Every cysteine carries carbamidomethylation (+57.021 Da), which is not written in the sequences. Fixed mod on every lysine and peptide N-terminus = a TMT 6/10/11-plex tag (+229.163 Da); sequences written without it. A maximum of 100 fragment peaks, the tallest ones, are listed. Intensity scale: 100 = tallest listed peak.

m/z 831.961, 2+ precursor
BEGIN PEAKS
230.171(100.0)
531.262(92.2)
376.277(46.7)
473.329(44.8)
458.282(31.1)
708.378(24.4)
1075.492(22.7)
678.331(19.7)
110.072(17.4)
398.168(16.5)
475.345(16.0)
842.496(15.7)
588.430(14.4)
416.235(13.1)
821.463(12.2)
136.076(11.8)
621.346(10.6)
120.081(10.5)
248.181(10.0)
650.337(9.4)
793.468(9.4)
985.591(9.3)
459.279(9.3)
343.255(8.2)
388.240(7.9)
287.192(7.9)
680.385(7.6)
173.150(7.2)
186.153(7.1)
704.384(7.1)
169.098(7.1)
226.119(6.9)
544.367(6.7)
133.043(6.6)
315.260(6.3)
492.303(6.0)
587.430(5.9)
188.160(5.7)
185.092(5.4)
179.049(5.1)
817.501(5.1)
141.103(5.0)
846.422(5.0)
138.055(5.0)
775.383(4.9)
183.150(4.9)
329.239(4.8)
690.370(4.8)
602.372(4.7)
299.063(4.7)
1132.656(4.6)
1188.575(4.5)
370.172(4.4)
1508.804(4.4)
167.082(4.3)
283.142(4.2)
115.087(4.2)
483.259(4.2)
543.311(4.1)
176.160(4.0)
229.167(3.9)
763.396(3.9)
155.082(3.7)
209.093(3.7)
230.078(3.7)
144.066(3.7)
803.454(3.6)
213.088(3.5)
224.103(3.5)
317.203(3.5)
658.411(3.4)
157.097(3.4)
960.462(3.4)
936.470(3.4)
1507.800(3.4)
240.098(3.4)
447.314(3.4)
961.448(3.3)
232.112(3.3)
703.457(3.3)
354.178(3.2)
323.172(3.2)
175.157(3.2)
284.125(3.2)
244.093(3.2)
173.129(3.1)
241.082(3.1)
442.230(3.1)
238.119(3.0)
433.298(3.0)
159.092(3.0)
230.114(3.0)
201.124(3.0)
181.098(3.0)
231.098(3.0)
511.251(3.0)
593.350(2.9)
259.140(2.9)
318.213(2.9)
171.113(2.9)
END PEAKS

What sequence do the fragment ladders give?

Precursor m/z 831.961, charge 2+, neutral mass 1661.907 Da.

Stepping through the y ions from the C-terminus, beginning from water plus a proton (19.018):
y1 376.277: +357.259 = K(+229.16)
y2 475.345: +99.068 = V
y3 588.430: +113.085 = L/I
y4 703.457: +115.027 = maybe D
y5 817.501: +114.044 = N
y7 985.591: +168.090 = a gap that fits A + P (order open)
y8 1132.656: +147.065 = F
MH+ minus the last y ion: 530.26 = a gap that fits D + W, after taking off the terminal +229.16 (order open)

b series, N-terminal residue first, counted from a proton (1.007):
b1 287.192: +286.185 = G with the terminal +229.16
b2 416.235: +129.043 = E
b3 531.262: +115.027 = D
b4 678.331: +147.069 = F
b5 775.383: +97.052 = P
b6 846.422: +71.039 = A
b7 960.462: +114.040 = N
b8 1075.492: +115.030 = maybe D
b9 1188.575: +113.083 = L/I
Delta (MH+ - H2O - last b): 456.33 = a gap that fits K(+229.16) + V (order open)

Partial sequence: GEDFPAN[115.030]LVK. L is written for L/I.

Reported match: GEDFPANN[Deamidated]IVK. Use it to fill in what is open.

The gap of 115.030 is N[Deamidated], calculated 115.027.
Total: 1661.903 Da calculated, 1661.907 Da from the precursor.

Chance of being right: 0.98
Ions assigned:
immonium F: 120.081
whole tag: 230.171
int PAN: 283.142
b1: 287.192
y1: 376.277
a2: 388.240
int PANN[Deamidated]: 398.168
b2: 416.235
int NN[Deamidated]IV: 442.230
y2: 475.345
int PANN[Deamidated]I: 511.251
b3: 531.262
y3: 588.430
a4: 650.337
b4: 678.331
y4: 703.457
b5: 775.383
y5: 817.501
b6: 846.422
b7: 960.462
y7: 985.591
b8: 1075.492
y8: 1132.656
b9: 1188.575